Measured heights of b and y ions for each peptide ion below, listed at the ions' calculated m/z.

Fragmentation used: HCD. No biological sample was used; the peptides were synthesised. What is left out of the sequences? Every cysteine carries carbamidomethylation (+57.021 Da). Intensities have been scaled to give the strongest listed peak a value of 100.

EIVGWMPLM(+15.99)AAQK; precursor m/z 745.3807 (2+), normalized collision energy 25
147.113, int 22 <y1>
243.134, int 40 <b2>
342.202, int 12 <b3>
387.713, int 9 <y7^2>
399.224, int 10 <b4>
546.272, int 9 <y9^2>
585.303, int 12 <b5>
624.317, int 15 <y11^2>
774.418, int 100 <y7>
905.458, int 57 <y8>
1091.538, int 19 <y9>
1148.559, int 52 <y10>

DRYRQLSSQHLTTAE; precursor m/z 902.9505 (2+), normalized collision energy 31
272.135, int 6 <b2>
591.300, int 11 <b4>
636.316, int 30 <b10^2>
671.336, int 10 <y6>
692.858, int 23 <b11^2>
743.381, int 18 <b12^2>
793.905, int 14 <b13^2>
829.424, int 26 <b14^2>
845.437, int 100 <y14^2>
886.427, int 27 <y8>

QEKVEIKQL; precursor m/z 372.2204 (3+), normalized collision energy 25
132.102, int 93 <y1>
251.173, int 10 <y4^2>
258.108, int 7 <b2>
260.160, int 45 <y2>
388.255, int 100 <y3>
428.250, int 51 <b7^2>
429.276, int 28 <y7^2>
492.280, int 83 <b8^2>
493.798, int 31 <y8^2>
501.340, int 67 <y4>
630.382, int 36 <y5>
727.398, int 13 <b6>

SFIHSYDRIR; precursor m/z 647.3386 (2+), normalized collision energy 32
175.119, int 100 <y1>
235.108, int 30 <b2>
288.203, int 13 <y2>
444.304, int 30 <y3>
473.746, int 37 <y7^2>
485.251, int 20 <b4>
530.288, int 34 <y8^2>
572.283, int 14 <b5>
809.426, int 19 <y6>
850.373, int 15 <b7>
946.485, int 9 <y7>
1006.474, int 17 <b8>

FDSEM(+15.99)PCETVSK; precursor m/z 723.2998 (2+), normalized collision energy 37
147.113, int 17 <y1>
234.145, int 50 <y2>
263.103, int 57 <b2>
333.213, int 11 <y3>
350.135, int 17 <b3>
410.697, int 10 <y7^2>
434.261, int 28 <y4>
479.177, int 6 <b4>
484.215, int 4 <y8^2>
563.304, int 17 <y5>
626.213, int 2 <b5>
723.334, int 16 <y6>
820.387, int 100 <y7>
967.422, int 9 <y8>
1096.465, int 1 <y9>
1183.497, int 2 <y10>
1298.524, int 1 <y11>

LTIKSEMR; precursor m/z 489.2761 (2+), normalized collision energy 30
175.119, int 22 <y1>
215.139, int 37 <b2>
306.159, int 38 <y2>
325.668, int 28 <y5^2>
328.223, int 1 <b3>
382.210, int 34 <y6^2>
432.734, int 59 <y7^2>
435.202, int 7 <y3>
456.318, int 1 <b4>
522.234, int 92 <y4>
543.350, int 2 <b5>
650.329, int 100 <y5>
672.393, int 5 <b6>
763.413, int 62 <y6>
803.433, int 2 <b7>
864.461, int 18 <y7>

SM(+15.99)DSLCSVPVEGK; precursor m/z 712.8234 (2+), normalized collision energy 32
147.113, int 2 <y1>
204.134, int 14 <y2>
235.075, int 18 <b2>
333.177, int 17 <y3>
350.102, int 13 <b3>
432.245, int 4 <y4>
437.134, int 10 <b4>
438.218, int 1 <y8^2>
494.760, int 1 <y9^2>
529.298, int 100 <y5>
550.218, int 3 <b5>
628.366, int 6 <y6>
669.307, int 1 <y12^2>
710.248, int 1 <b6>
715.398, int 11 <y7>
797.280, int 1 <b7>
875.429, int 18 <y8>
896.349, int 1 <b8>
988.513, int 6 <y9>
1075.545, int 5 <y10>
1190.572, int 9 <y11>